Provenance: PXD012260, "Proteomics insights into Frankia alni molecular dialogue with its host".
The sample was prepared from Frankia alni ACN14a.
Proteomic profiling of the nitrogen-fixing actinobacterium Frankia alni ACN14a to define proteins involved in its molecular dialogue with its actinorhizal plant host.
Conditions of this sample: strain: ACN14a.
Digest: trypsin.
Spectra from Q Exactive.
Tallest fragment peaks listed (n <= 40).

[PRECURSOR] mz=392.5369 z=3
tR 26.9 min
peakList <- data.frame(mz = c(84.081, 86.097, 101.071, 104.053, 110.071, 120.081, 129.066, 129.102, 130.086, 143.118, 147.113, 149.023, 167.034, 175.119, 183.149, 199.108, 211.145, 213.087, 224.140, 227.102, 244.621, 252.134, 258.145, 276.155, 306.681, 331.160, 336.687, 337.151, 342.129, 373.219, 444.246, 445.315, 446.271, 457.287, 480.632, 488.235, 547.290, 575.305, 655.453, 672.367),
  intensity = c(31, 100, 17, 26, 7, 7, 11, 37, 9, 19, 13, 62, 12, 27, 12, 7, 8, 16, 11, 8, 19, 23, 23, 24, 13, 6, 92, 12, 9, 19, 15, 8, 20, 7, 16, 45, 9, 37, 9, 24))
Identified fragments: imm K-NH3 = 84.081, imm L/I = 86.097, imm M = 104.053, y1-H2O = 129.102, y1-NH3 = 130.086, y1 = 147.113, b2-NH3 = 199.108, y4^2+ = 244.621, y2-H2O = 258.145, y2 = 276.155, b3 = 331.160, PDE internal = 342.129, b4 = 444.246, y4 = 488.235
Peptide call: KSDIMLPDEK [near certain, 99%]
PTMs: none
Molecular formula: C50H86N12O18S
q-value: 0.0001
Measured neutral mass: 1174.589 Da